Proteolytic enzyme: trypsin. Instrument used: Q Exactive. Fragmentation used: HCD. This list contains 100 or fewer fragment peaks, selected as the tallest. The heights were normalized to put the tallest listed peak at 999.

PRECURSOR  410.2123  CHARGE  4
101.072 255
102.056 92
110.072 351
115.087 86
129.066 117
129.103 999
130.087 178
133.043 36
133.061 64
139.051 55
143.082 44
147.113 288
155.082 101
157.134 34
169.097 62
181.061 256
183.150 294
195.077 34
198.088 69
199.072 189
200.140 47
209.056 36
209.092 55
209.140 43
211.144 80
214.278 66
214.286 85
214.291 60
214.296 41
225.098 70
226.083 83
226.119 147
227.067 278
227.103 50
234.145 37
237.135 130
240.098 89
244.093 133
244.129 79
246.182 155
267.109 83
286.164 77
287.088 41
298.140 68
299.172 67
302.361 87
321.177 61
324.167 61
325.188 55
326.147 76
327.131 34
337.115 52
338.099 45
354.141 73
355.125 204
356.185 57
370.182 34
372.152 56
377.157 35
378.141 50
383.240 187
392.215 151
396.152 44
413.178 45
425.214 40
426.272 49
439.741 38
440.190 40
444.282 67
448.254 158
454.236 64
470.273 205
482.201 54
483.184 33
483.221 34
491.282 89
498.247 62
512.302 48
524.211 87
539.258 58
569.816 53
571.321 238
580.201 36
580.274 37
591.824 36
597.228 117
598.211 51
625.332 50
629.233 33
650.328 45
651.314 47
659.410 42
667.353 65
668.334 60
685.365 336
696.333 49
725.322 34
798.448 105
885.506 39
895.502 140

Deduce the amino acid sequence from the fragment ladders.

Precursor m/z = 410.2123, charge = 4+, neutral mass = 1636.820 Da.

Beginning at water plus a proton (19.018), read the y ions from the C-terminus:
y1 147.113: +128.095 = K
y2 246.182: +99.069 = V
y3 383.240: +137.058 = H
y4 470.273: +87.033 = S
y5 571.321: +101.048 = T
y6 685.365: +114.044 = N
y7 798.448: +113.083 = L/I
y8 895.502: +97.054 = P
Remaining mass between the last y ion and MH+: 742.33 = a gap, not read here

b ladder, read from the N-terminal end, beginning with a proton (1.007):
b2 244.093: +243.086 = a gap that may be D + Q, or E + N, or G + W (this step gives no order)
b3 372.152: +128.059 = Q

From b 372.152, y 895.502 and the neutral mass: 371.18 = a gap, not read here

These steps get as far as (243.086 Da)Q(371.18 Da)PLNTSHVK, leaving the gaps open. Read L as L or I.

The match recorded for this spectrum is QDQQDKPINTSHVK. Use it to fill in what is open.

QD accounts for the 243.086 gap (calc. 243.086).
QDK accounts for the 371.18 gap (calc. 371.180).
Peptide mass: 1636.817 Da (calculated).

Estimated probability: 99%
Ion assignments:
147.113  y1 +K
246.182  y2 +V
383.240  y3 +H
470.273  y4 +S
571.321  y5 +T
286.164  y5^2
685.365  y6 +N
798.448  y7 +I
895.502  y8 +P
448.254  y8^2
299.172  y8^3
512.302  y9^2 +K
569.816  y10^2 +D
244.093  b2 +QD
372.152  b3 +Q
129.103  y1-18
130.087  y1-17
667.353  y6-18
668.334  y6-17
439.741  y8-17^2
625.332  y11-17^2
226.083  b2-18
227.067  b2-17
354.141  b3-18
355.125  b3-17
482.201  b4-18
483.184  b4-17
597.228  b5-18
598.211  b5-17
725.322  b6-18
101.072  a1
183.150  internal PI-28
209.140  internal HV-28
211.144  internal PI
225.098  internal SH
237.135  internal HV
244.129  internal DK
324.167  internal SHV
325.188  internal PIN
326.147  internal TSH
425.214  internal TSHV
440.190  internal NTSH
650.328  internal PINTSH
110.072  Imm-H